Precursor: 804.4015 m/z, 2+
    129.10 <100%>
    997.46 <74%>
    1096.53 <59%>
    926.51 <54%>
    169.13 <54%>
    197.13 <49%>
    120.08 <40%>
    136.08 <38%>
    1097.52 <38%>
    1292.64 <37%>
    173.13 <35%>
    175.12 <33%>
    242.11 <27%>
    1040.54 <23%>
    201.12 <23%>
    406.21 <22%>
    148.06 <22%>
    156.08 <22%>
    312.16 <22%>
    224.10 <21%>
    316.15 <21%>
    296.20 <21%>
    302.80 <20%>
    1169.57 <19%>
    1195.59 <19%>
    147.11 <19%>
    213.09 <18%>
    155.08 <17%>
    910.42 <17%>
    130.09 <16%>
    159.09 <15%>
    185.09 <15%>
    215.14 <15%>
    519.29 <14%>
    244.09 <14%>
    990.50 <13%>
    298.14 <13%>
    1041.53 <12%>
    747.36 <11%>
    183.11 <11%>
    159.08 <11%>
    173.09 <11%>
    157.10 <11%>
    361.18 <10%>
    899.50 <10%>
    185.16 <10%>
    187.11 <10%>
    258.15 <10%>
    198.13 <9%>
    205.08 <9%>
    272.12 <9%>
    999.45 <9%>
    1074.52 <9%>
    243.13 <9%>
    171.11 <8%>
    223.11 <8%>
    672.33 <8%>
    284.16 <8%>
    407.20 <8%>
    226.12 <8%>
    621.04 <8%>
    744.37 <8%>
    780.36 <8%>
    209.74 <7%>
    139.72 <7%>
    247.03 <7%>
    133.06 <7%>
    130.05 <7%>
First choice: ISDPVVSYRETVGGE - very strong, 99%
Calculated mass: 1606.7839 Da
Precursor mass error: +2.8 ppm
Intensity explained: 35%
Cleavages seen: 10 of 14
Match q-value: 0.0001
Observed mass: 1606.788 Da
Termini: one end was not made by the enzyme
Stretches of unproven order: I1-S2, R9-T11, V12-G13
Fragment ions: 148.06 is y1 | 205.08 is y2 | 361.18 is y4 | 747.36 is y7 | 910.42 is y8 | 997.46 is y9 | 1096.53 is y10 | 1195.59 is y11 | 1292.64 is y12 | 201.12 is b2 | 316.15 is b3 | 130.05 is y1-H2O | 244.09 is y3-H2O | 183.11 is b2-H2O | 298.14 is b3-H2O | 173.13 is a2 | 258.15 is internal-TVG | 296.20 is internal-PVV | 312.16 is internal-DPV | 407.20 is internal-SYR | 136.08 is Y immonium

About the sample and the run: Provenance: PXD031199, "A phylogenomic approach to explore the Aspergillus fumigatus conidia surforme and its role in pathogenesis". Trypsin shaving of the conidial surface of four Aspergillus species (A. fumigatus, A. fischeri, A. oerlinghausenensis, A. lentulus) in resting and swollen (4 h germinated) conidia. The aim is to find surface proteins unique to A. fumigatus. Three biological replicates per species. Sample details: material: conidial surface peptides (trypsin shaving); medium: potato dextrose agar. The protein sample was treated with trypsin for digestion. Recorded on Q Exactive HF.